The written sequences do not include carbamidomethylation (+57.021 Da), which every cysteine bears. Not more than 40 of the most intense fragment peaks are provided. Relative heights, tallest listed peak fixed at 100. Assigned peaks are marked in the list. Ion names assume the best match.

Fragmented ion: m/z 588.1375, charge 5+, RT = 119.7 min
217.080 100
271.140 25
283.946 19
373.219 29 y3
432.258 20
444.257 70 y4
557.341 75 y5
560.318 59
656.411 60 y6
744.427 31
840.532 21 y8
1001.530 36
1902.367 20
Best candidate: TAAFGLPTLNKIDVTNNVVQALVIAPTR (low)

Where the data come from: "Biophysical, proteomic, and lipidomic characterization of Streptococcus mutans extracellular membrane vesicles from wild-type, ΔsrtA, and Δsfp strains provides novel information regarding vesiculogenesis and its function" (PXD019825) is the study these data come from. The sample comes from Streptococcus mutans serotype C. Recorded for this sample: material: cytoplasmic membrane; medium: Terleckyj defined medium; genotype: srtA deletion. Proteolysis was carried out with trypsin. Spectra from Q Exactive HF.